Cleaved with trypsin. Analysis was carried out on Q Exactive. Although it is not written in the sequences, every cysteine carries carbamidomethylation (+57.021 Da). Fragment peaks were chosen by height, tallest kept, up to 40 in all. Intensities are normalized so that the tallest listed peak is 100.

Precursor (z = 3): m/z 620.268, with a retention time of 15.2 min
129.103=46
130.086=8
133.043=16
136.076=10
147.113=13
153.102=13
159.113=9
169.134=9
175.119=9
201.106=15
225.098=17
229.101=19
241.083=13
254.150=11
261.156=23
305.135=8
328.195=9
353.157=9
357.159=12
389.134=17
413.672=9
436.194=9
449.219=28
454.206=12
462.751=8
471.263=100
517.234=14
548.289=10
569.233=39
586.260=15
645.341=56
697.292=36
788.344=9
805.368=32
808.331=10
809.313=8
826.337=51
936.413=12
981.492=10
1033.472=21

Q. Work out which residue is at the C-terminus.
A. K, that is, lysine.

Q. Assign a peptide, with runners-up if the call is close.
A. HSQTDQEPMCPVGMNK - 99%

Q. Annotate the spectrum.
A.
* 129.103 = y1-H2O
* 130.086 = y1-NH3
* 133.043 = immonium C(cam)
* 147.113 = y1
* 201.106 = int(PM-CO)
* 225.098 = b2
* 229.101 = int(PM)
* 254.150 = int(PVG)
* 261.156 = y2
* 353.157 = b3
* 357.159 = int(CPV)
* 389.134 = int(PMC)
* 413.672 = b7 2+
* 436.194 = b4-H2O
* 449.219 = y4
* 454.206 = b4
* 517.234 = y9 2+
* 548.289 = y5
* 569.233 = b5
* 645.341 = y6
* 697.292 = b6
* 788.344 = y7-NH3
* 805.368 = y7
* 808.331 = b7-H2O
* 809.313 = b7-NH3
* 826.337 = b7
* 936.413 = y8
* 1033.472 = y9

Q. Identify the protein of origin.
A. Collagen alpha-2(IV) chain (Col4a2, P08122), residues 1490 to 1505.

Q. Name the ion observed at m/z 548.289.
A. mz=548.289; ion=y5; description=the last 5 residues (VGMNK), charge 1+

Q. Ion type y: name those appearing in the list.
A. y1, y2, y4, y5, y6, y7, y8 and y9.